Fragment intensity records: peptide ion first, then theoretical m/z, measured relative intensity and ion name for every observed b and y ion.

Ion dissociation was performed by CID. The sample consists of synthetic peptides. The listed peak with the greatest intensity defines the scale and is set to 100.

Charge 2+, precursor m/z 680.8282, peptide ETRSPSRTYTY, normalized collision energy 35
283.129 9 y2+
387.199 2 b3+
407.712 2 b7++
474.231 2 b4+
539.767 5 b9++
565.783 2 y9++
590.291 25 b10++
616.307 100 y10++
658.315 9 b6+
887.426 7 y7+
974.458 8 y8+

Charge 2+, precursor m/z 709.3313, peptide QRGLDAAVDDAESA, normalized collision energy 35
285.167 2 b2+
306.130 3 y3+
342.188 1 b3+
356.690 3 b7++
377.167 2 y4+
455.272 8 b4+
463.738 5 b9++
492.194 15 y5+
521.252 20 b10++
556.770 17 b11++
570.299 34 b5+
607.221 34 y6+
621.291 88 b12++
641.337 22 b6+
645.302 7 y13++
664.807 100 b13++
712.374 2 b7+
777.326 8 y8+
811.442 48 b8+
848.363 15 y9+
926.469 15 b9+
963.390 3 y10+
1041.496 10 b10+
1112.533 15 b11+
1133.496 1 y12+
1241.576 9 b12+

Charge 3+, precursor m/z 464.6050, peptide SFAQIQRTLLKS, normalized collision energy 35
235.108 12 b2+
306.145 2 b3+
347.229 3 y3+
359.235 4 y6++
416.227 2 b7++
423.264 4 y7++
434.203 2 b4+
479.806 5 y8++
523.293 2 b9++
543.835 11 y9++
547.287 1 b5+
561.361 2 y5+
579.354 100 y10++
579.835 86 b10++
643.883 2 b11++
652.888 2 y11++

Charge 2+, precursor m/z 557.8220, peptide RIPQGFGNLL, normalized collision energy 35
245.186 4 y2+
270.192 17 b2+
416.250 3 y4+
435.733 7 b8++
492.275 100 b9++
495.304 5 b4+
552.325 2 b5+
620.340 4 y6+
699.394 8 b6+
756.415 1 b7+
845.452 28 y8+
870.458 7 b8+
983.542 5 b9+

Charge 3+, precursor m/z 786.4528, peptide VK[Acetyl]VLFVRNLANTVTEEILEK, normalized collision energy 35
270.181 13 b2+
276.155 2 y2+
369.250 14 b3+
389.239 4 y3+
431.232 1 y7++
482.334 4 b4+
499.811 6 b8++
502.324 4 y4+
556.353 14 b9++
588.311 2 y10++
591.872 16 b10++
629.402 4 b5+
631.366 6 y5+
648.893 10 b11++
680.372 1 y12++
699.417 19 b12++
728.471 4 b6+
737.393 2 y13++
748.951 18 b13++
760.409 11 y6+
799.475 3 b14++
815.444 11 y14++
861.456 75 y7+
863.996 5 b15++
864.978 13 y15++
884.572 1 b7+
928.517 7 b16++
938.512 22 y16++
960.525 20 y8+
985.060 2 b17++
995.054 62 y17++
998.615 2 b8+
1041.602 8 b18++
1044.589 100 y18++
1061.573 10 y9+
1106.123 6 b19++
1111.699 4 b9+
1129.641 3 y19++
1175.615 20 y10+
1182.736 9 b10+
1246.652 7 y11+
1296.779 2 b11+
1397.826 1 b12+

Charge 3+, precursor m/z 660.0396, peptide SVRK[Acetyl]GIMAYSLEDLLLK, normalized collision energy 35
243.686 2 y4++
260.197 23 y2+
301.200 1 y5++
342.214 4 b6++
343.209 2 b3+
365.721 3 y6++
373.281 18 y3+
407.734 10 b7++
422.263 2 y7++
443.252 54 b8++
465.779 7 y8++
486.365 12 y4+
513.314 4 b4+
524.784 48 b9++
547.311 35 y9++
568.300 59 b10++
570.336 2 b5+
582.829 10 y10++
601.392 38 y5+
624.842 62 b11++
648.349 32 y11++
683.420 20 b6+
689.363 15 b12++
704.891 3 y12++
730.435 100 y6+
733.402 2 y13++
746.877 21 b13++
803.419 31 b14++
814.460 16 b7+
843.519 59 y7+
859.961 62 b15++
885.497 22 b8+
896.505 8 y15++
916.503 56 b16++
930.551 89 y8+
946.040 2 y16++
1048.561 5 b9+
1093.614 36 y9+
1135.593 5 b10+
1164.651 13 y10+
1295.692 2 y11+

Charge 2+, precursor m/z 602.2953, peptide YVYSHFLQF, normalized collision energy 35
263.139 12 b2+
294.145 13 y2+
426.202 2 b3+
455.727 4 b7++
471.229 4 y7++
519.756 100 b8++
520.764 3 y8++
554.297 3 y4+
650.293 4 b5+
691.356 1 y5+
778.388 4 y6+
797.362 4 b6+
910.446 39 b7+
941.452 29 y7+
1038.504 35 b8+

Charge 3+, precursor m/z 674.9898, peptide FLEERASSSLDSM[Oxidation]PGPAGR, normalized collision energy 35
232.140 2 y2+
261.160 1 b2+
277.656 14 y6++
351.174 3 y7++
394.690 2 y8++
400.230 7 y4+
452.203 2 y9++
457.252 6 y5+
504.243 2 b9++
508.745 3 y10++
552.261 5 y11++
554.305 100 y6+
560.785 5 b10++
595.777 4 y12++
618.299 12 b11++
639.293 7 y13++
661.815 9 b12++
701.340 5 y7+
735.332 66 b13++
746.383 2 b6+
752.862 1 y15++
783.859 1 b14++
788.372 6 y8+
812.370 6 b15++
817.384 2 y16++
833.415 4 b7+
860.896 1 b16++
881.905 6 y17++
896.415 7 b17++
903.399 9 y9+
920.447 3 b8+
1007.479 3 b9+
1120.563 5 b10+
1235.590 4 b11+
1322.622 1 b12+
1469.658 6 b13+

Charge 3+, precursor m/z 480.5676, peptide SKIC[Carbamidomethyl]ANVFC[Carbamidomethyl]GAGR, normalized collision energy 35
175.119 2 y1+
216.134 5 b2+
232.140 4 y2+
245.128 1 b4++
260.618 12 y5++
303.178 4 y3+
329.218 2 b3+
334.153 28 y6++
337.668 4 b6++
360.199 40 y4+
383.687 10 y7++
387.202 23 b7++
440.708 10 y8++
460.737 100 b8++
476.227 1 y9++
489.249 17 b4+
520.230 61 y5+
540.752 36 b9++
556.242 6 y10++
560.286 8 b5+
569.263 4 b10++
604.781 6 b11++
612.784 17 y11++
633.292 3 b12++
667.298 30 y6+
674.329 4 b6+
676.832 4 y12++
766.366 2 y7+
773.397 24 b7+
920.466 6 b8+

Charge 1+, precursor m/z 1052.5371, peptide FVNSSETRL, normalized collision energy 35
361.187 6 b3+
389.251 60 y3+
448.219 7 b4+
518.293 6 y4+
535.251 2 b5+
605.325 10 y5+
664.294 6 b6+
692.357 16 y6+
765.341 5 b7+
806.400 9 y7+
905.469 6 y8+
921.442 100 b8+

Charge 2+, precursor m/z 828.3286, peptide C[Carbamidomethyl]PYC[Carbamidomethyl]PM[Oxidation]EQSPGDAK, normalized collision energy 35
258.091 3 b2+
333.177 2 y3+
390.198 6 y4+
421.154 30 b3+
487.251 34 y5+
489.713 4 y9++
538.240 18 y10++
574.283 24 y6+
581.185 32 b4+
618.255 8 y11++
699.787 23 y12++
702.342 8 y7+
748.313 14 y13++
954.315 5 b7+
978.420 4 y9+
1075.472 100 y10+
1082.374 8 b8+
1169.406 16 b9+
1235.503 25 y11+
1398.566 9 y12+
1438.507 26 b12+
1509.544 5 b13+

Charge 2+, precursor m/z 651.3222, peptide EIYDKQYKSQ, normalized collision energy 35
234.108 12 y2+
243.134 6 b2+
362.203 12 y3+
389.193 8 b6++
391.214 10 y6++
406.197 4 b3+
448.727 4 y7++
470.724 2 b7++
521.224 25 b4+
525.267 13 y4+
530.259 38 y8++
534.772 4 b8++
578.288 100 b9++
586.801 21 y9++
777.378 10 b6+
781.420 15 y6+
896.447 10 y7+
940.441 12 b7+
1059.510 12 y8+
1068.536 10 b8+
1155.568 17 b9+

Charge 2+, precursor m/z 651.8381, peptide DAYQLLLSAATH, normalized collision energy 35
257.124 5 y2+
328.162 15 y3+
350.135 5 b3+
399.199 42 y4+
477.274 3 y9++
478.193 9 b4+
486.231 100 y5+
558.806 15 y10++
591.277 26 b5+
594.325 5 y11++
599.315 64 y6+
704.361 48 b6+
712.399 35 y7+
817.445 59 b7+
825.483 23 y8+
904.477 41 b8+
953.541 14 y9+
975.515 8 b9+
1046.552 8 b10+
1116.605 3 y10+

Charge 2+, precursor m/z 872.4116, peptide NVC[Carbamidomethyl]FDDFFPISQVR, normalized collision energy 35
274.187 2 y2+
374.149 4 b3+
402.246 3 y3+
489.278 16 y4+
521.218 2 b4+
602.362 3 y5+
636.245 3 b5+
685.841 2 y11++
699.415 100 y6+
751.272 5 b6+
765.856 35 y12++
815.390 2 y13++
846.483 32 y7+
898.340 11 b7+
993.552 8 y8+
1045.408 45 b8+
1108.579 7 y9+
1223.605 10 y10+
1255.545 10 b10+
1342.577 2 b11+
1370.674 9 y11+
1470.636 2 b12+
1530.705 7 y12+
1569.704 4 b13+